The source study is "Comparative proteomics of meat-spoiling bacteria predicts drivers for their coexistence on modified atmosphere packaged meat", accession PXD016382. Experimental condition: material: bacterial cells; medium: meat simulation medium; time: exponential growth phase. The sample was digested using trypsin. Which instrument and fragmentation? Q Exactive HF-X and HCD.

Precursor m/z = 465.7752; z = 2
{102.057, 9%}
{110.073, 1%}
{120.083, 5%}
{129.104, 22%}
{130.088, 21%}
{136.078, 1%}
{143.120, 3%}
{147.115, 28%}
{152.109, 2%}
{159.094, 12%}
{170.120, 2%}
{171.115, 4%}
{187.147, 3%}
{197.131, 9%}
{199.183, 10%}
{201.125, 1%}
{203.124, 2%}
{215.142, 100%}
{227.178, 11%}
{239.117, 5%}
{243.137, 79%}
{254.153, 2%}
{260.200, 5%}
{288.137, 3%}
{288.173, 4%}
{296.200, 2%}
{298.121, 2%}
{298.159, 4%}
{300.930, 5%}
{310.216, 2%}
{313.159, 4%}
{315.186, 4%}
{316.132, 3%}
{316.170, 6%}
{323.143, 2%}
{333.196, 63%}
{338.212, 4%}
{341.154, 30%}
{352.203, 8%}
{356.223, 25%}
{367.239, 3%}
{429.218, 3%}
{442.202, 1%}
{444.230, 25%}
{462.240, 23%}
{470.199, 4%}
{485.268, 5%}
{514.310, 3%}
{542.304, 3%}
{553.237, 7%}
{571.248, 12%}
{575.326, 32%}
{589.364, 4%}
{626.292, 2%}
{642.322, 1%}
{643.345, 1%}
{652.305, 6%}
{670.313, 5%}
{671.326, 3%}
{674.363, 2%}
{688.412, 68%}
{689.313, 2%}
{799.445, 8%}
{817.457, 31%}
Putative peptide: LEIIEWK
Match confidence: 99%
PTMs: none | Formula: C45H71N9O12 | Calculated monoisotopic mass: 929.5222 Da | Error: +14.6 ppm | Backbone bonds with an ion: 6 of 6 | Protein's organism: Carnobacterium divergens
Peak labels: 215.142 -> a2 | 243.137 -> b2 | 688.412 -> y5 | 333.196 -> y2 | 575.326 -> y4 | 817.457 -> y6 | 147.115 -> y1 | 444.230 -> y3-H2O | 356.223 -> b3 | 462.240 -> y3 | 129.104 -> y1-H2O | 130.088 -> y1-NH3 | 159.094 -> immonium W | 227.178 -> internal II | 199.183 -> internal II-CO | 102.057 -> immonium E | 799.445 -> y6-H2O | 316.170 -> y2-NH3 | 485.268 -> internal EIIE | 338.212 -> b3-H2O | 315.186 -> y2-H2O | 316.132 -> internal EW | 288.137 -> internal EW-CO | 542.304 -> internal IIEW | 429.218 -> internal IEW | 298.121 -> internal EW-H2O